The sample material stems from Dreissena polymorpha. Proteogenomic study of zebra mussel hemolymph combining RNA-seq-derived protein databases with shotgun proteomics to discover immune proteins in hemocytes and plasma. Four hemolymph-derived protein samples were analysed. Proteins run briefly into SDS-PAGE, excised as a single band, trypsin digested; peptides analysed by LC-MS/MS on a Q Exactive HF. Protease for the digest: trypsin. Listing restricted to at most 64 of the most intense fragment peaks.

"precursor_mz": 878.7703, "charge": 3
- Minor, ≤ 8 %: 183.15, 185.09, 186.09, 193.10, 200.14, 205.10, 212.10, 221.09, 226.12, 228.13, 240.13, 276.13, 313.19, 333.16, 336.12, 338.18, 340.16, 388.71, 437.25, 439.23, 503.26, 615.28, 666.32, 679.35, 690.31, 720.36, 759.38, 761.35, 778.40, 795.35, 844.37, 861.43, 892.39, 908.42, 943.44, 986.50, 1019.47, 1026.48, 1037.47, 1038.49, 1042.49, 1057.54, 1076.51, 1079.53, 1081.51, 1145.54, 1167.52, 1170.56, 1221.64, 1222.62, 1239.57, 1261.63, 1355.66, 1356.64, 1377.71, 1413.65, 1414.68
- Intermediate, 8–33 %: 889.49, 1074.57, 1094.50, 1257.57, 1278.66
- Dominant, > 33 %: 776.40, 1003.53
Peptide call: YGDTTKELEGYVGFANLPNQVYR
Posterior probability: 0.99
PTMs: none
Molecular formula: C119H176N30O38
Monoisotopic mass: 2633.2762 Da
Mass error: +4.9 ppm
Explained intensity: 78%
Backbone bonds with an ion: 17 of 22
Observed mass: 2633.289 Da
Fragment matches: 186.09 (internal-AN) | 193.10 (a(2)) | 200.14 (internal-NL-CO) | 205.10 (internal-GF) | 212.10 (internal-PN) | 221.09 (b(2)) | 228.13 (internal-NL) | 276.13 (internal-GFA) | 333.16 (internal-FAN) | 336.12 (b(3)) | 338.18 (y(2)) | 340.16 (internal-PNQ) | 388.71 (y(6)++) | 437.25 (y(3)) | 439.23 (internal-NLPN) | 666.32 (b(6)) | 679.35 (y(5)) | 759.38 (y(6)-NH3) | 776.40 (y(6)) | 795.35 (b(7)) | 889.49 (y(7)) | 908.42 (b(8)) | 986.50 (y(8)-NH3) | 1003.53 (y(8)) | 1019.47 (b(9)-H2O) | 1026.48 (b(19)-H2O++) | 1037.47 (b(9)) | 1057.54 (y(9)-NH3) | 1074.57 (y(9)) | 1094.50 (b(10)) | 1221.64 (y(10)) | 1239.57 (b(11)-H2O) | 1257.57 (b(11)) | 1261.63 (y(11)-NH3) | 1278.66 (y(11)) | 1356.64 (b(12)) | 1377.71 (y(12)) | 1413.65 (b(13))